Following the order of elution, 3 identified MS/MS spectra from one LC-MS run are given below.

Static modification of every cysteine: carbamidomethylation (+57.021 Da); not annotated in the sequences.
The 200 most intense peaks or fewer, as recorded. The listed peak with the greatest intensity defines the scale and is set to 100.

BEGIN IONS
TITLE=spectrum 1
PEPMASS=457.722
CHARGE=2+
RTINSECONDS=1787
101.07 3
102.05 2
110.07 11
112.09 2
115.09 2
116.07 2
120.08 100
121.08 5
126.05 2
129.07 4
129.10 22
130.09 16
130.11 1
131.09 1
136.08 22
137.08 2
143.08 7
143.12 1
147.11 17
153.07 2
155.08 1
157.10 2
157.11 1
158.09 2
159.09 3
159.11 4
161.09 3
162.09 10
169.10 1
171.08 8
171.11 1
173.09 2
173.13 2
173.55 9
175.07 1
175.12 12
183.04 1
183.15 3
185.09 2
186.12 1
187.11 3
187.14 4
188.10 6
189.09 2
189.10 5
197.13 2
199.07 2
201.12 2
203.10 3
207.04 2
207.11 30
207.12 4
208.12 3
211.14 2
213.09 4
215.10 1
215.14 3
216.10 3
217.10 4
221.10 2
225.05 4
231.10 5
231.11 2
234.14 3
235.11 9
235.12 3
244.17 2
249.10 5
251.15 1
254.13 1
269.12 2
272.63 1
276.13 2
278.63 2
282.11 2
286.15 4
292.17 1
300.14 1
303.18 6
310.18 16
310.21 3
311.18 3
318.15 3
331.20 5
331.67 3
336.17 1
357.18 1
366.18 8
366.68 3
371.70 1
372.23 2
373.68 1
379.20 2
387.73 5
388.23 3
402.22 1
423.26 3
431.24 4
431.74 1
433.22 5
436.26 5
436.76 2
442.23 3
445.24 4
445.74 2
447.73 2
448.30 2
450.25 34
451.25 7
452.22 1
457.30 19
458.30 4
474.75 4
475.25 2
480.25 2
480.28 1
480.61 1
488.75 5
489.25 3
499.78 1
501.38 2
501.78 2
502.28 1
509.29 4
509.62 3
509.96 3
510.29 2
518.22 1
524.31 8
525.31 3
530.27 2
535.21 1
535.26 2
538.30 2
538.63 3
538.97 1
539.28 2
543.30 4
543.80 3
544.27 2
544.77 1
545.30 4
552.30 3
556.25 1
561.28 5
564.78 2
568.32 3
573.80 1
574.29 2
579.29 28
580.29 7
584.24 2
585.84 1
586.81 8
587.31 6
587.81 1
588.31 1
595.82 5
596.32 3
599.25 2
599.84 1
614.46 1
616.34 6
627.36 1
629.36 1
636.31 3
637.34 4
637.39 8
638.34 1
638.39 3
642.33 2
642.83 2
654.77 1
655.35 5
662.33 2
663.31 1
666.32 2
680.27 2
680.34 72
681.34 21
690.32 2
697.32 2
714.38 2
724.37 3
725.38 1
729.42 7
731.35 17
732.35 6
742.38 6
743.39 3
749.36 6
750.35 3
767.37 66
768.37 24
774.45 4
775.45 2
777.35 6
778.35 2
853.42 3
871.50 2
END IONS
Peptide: FSTEFQR
Reliability: near certain, 99%
Other contenders: -
Fragment assignments: 120.08 immonium F | 680.34 y5+ | 767.37 y6+ | 450.25 y3+ | 207.11 a2+ | 579.29 y4+ | 768.37 y6+ 13C | 681.34 y5+ 13C | 175.12 y1+ | 235.11 b2+ | 171.08 int. ST-H2O | 580.29 y4+ 13C | 451.25 y3+ 13C | 303.18 y2+ | 749.36 y6-H2O+ | 433.22 y3-NH3+ | 121.08 immonium F 13C | 231.10 int. TE | 561.28 y4-H2O+ | 213.09 int. TE-H2O | 286.15 y2-NH3+ | 217.10 b2-H2O+ | 318.15 b3-H2O+ | 750.35 y6-H2O+ 13C | 203.10 int. TE-CO | 161.09 int. ST-CO | 208.12 a2+ 13C | 331.67 y5-H2O++ | 101.07 immonium Q | 276.13 int. FQ | 662.33 y5-H2O+ | 189.09 int. ST | 102.05 immonium E | 158.09 y1-NH3+ | 112.09 immonium R-NH3 | 663.31 y5-NH3+ | 157.11 y1-H2O+

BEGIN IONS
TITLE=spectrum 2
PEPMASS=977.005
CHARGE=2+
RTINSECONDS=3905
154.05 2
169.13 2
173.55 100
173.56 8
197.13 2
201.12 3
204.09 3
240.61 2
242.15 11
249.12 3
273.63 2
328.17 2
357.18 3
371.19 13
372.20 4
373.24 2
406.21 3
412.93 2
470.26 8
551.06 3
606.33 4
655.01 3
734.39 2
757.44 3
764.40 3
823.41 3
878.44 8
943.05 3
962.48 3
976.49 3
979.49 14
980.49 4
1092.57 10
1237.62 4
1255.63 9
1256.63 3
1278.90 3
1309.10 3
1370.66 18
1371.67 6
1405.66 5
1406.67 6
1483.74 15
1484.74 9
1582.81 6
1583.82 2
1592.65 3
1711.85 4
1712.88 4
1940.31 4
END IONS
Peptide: LQEVLDYLTNSASLQMK
Reliability: near certain, 99%
Other contenders: -
Fragment assignments: 1370.66 y12+ | 1483.74 y13+ | 979.49 y9+ | 371.19 b3+ | 242.15 b2+ | 1092.57 y10+ | 1484.74 y13+ 13C | 1255.63 y11+ | 878.44 y8+ | 470.26 b4+ | 1371.67 y12+ 13C | 1582.81 y14+ | 1237.62 y11-H2O+ | 606.33 y5+ | 372.20 b3+ 13C | 1711.85 y15+ | 980.49 y9+ 13C | 201.12 int. SL | 764.40 y7+ | 1256.63 y11+ 13C | 406.21 y3+ | 357.18 int. QEV | 1583.82 y14+ 13C

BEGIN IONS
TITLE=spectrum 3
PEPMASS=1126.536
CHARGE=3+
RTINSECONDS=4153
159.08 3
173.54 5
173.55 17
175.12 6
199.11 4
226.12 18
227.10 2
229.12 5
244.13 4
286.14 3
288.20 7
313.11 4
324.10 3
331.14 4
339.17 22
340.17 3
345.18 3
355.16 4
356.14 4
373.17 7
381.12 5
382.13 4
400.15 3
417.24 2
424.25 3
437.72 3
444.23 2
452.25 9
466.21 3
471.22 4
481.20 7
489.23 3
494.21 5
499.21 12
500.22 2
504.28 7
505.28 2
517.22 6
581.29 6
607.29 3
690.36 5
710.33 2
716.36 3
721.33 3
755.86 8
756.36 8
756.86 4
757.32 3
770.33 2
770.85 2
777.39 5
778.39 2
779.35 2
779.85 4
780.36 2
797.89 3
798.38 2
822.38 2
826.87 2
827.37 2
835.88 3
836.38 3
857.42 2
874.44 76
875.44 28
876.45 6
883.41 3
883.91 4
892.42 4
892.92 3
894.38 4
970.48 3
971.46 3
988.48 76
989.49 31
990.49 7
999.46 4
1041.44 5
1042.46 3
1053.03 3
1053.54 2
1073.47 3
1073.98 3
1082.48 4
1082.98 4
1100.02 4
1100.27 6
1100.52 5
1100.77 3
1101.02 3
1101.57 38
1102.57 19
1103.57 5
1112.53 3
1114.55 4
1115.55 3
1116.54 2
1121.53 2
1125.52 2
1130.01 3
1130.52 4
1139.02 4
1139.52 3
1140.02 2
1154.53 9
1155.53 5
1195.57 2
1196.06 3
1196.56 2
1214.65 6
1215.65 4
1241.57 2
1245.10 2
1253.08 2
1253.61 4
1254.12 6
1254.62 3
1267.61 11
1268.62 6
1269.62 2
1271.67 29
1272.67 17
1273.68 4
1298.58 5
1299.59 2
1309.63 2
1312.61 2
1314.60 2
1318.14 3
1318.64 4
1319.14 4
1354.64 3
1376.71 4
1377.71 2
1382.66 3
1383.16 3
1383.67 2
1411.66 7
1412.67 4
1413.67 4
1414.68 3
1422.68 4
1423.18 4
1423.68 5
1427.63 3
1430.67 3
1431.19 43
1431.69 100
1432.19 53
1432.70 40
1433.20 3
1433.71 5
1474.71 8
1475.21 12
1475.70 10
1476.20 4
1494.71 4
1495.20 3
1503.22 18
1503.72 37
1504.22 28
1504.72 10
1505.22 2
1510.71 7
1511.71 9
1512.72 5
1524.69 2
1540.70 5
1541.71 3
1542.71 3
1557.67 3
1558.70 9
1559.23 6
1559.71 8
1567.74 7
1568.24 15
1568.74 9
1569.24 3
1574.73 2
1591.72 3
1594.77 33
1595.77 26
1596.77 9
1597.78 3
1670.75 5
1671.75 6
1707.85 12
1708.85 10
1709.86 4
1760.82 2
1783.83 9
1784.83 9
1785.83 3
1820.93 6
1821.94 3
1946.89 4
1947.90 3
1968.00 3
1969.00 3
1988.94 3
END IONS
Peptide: GSVEGSPEECLQHFLIYCGLINPSWSELR
Reliability: near certain, 99%
Other contenders: -
Fragment assignments: 1431.69 y12+ | 988.48 y8+ | 874.44 y7+ | 1431.19 y23++ | 1432.70 y12+ 13C | 1101.57 y9+ | 1503.72 y25++ 13C | 1594.77 y13+ | 989.49 y8+ 13C | 1271.67 y11+ | 1504.22 y25++ 13C2 | 875.44 y7+ 13C | 1595.77 y13+ 13C | 1102.57 y9+ 13C | 1503.22 y25++ | 226.12 b3-H2O+ | 1272.67 y11+ 13C | 1568.24 y26++ 13C | 499.21 b6-H2O+ | 1475.21 y24++ 13C | 1707.85 y14+ | 1504.72 y25++ 13C3 | 1475.70 y24++ 13C2 | 1708.85 y14+ 13C | 1568.74 y26++ 13C2 | 1783.83 b16+ | 1596.77 y13+ 13C2 | 1784.83 b16+ 13C | 1474.71 y24++ | 504.28 y4+ | 373.17 b4+ | 288.20 y2+ | 1567.74 y26++ | 990.49 y8+ 13C2 | 1214.65 y10+ | 1559.23 y26-NH3++ | 876.45 y7+ 13C2 | 517.22 b6+ | 175.12 y1+ | 1820.93 y15+ | 1671.75 b15+ 13C | 777.39 y6+ | 1433.71 y12+ 13C2 | 690.36 y5+ | 1670.75 b15+ | 494.21 int. IYCG | 381.12 int. YCG | 229.12 int. VE | 1103.57 y9+ 13C2 | 1423.68 y23-NH3++ 13C2 | 1215.65 y10+ 13C | 1273.68 y11+ 13C2 | 1494.71 y25-NH3++ | 1139.02 b20++ | 1709.86 y14+ 13C2 | 1423.18 y23-NH3++ 13C | 244.13 b3+ | 1318.64 y21++ 13C | 1946.89 b17+ | 1130.52 b20-H2O++ 13C | 355.16 b4-H2O+ | 1082.48 b19++ | 331.14 int. CGL | 1476.20 y24++ 13C3 | 1422.68 y23-NH3++ | 356.14 int. PEE | 199.11 int. PE-CO | 892.42 b16++ | 1082.98 b19++ 13C | 1319.14 y21++ 13C2 | 883.91 b16-H2O++ 13C | 1821.94 y15+ 13C | 1495.20 y25-NH3++ 13C | 1785.83 b16+ 13C2 | 1139.52 b20++ 13C | 883.41 b16-H2O++ | 1569.24 y26++ 13C3 | 835.88 b15++ | 437.72 y7++ | 489.23 a6+ | 1557.67 b14+ | 1947.90 b17+ 13C | 1318.14 y21++ | 892.92 b16++ 13C | 1969.00 y16+ 13C | 324.10 int. YC | 1968.00 y16+ | 1130.01 b20-H2O++ | 971.46 y8-NH3+ | 1053.03 y17++ | 286.14 int. VEG | 1196.06 b21++ 13C | 345.18 a4+ | 836.38 b15++ 13C | 716.36 y12++ | 1597.78 y13+ 13C3 | 1382.66 y22++ | 757.32 int. PEECLQ | 970.48 y8-H2O+ | 1383.16 y22++ 13C | 797.89 y13++ | 1073.47 b19-H2O++ | 827.37 b15-H2O++ 13C | 770.33 b14-H2O++ | 444.23 int. CGLI | 1140.02 b20++ 13C2 | 1245.10 y20-NH3++ | 1053.54 y17++ 13C | 500.22 b6-H2O+ 13C | 1196.56 b21++ 13C2 | 1309.63 y21-NH3++ | 1195.57 b21++ | 417.24 y3+ | 857.42 y7-NH3+ | 826.87 b15-H2O++ | 505.28 y4+ 13C | 798.38 y13++ 13C | 778.39 y6+ 13C | 227.10 int. PE | 1383.67 y22++ 13C2

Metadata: The origin of the sample is Mus musculus. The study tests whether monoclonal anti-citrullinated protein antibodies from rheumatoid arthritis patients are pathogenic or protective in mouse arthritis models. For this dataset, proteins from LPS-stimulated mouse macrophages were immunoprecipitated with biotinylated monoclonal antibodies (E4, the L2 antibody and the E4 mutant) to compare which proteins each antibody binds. Sample details: material: macrophage protein extract; treatment: LPS stimulation overnight; dose: 500 ng/ml LPS; extract: immunoprecipitation with biotinylated monoclonal antibody. Cleavage enzyme: trypsin. Instrument used: Orbitrap Fusion Lumos. Fragmentation used: HCD.